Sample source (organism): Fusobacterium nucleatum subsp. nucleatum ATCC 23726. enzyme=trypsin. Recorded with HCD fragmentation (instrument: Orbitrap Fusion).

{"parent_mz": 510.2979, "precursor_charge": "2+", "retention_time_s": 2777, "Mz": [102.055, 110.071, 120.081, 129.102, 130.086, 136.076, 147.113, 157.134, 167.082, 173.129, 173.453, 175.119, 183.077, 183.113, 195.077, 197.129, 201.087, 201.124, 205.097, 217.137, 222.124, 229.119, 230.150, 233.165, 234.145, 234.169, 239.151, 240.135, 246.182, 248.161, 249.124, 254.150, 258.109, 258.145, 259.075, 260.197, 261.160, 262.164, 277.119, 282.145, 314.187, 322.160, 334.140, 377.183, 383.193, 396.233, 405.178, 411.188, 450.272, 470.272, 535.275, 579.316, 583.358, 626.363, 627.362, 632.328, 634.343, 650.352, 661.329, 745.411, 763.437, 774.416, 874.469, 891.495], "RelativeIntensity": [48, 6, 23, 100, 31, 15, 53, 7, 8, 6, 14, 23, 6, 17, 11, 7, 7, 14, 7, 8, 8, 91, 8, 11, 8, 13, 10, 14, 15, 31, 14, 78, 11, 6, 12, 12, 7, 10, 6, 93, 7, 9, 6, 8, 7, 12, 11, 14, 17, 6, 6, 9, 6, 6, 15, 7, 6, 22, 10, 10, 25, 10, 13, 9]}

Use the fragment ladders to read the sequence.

The precursor is at m/z 510.2979, its charge is 2+, and its neutral mass is 1018.581 Da.

y ions read from the C-terminal end; the starting point is water plus a proton (19.018):
y1 147.113: +128.095 = K
y2 246.182: +99.069 = V
y4 450.272: +204.090 = tentatively F + G, order unknown
y5 579.316: +129.044 = E
y6 650.352: +71.036 = A
y7 763.437: +113.085 = L/I
y8 891.495: +128.058 = Q
Spacing between the final y ion and MH+: 128.09 = K

The steps fix KQLAE<gap 204.090>VK, where a mass stands for residues that they leave open. L = Leu or Ile.

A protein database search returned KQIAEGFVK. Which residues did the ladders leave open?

204.090 Da is GF, whose residues add up to 204.090.
Peptide mass: 1018.581 Da (calculated).

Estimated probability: 99%
Fragment annotation:
102.055	imm E
120.081	imm F
129.102	y1-H2O
130.086	y1-NH3
147.113	y1
239.151	b2-H2O
240.135	b2-NH3
246.182	y2
258.109	internal AEG
334.140	internal EGF
405.178	internal AEGF
450.272	y4
579.316	y5
650.352	y6
763.437	y7
774.416	b7
874.469	y8-NH3
891.495	y8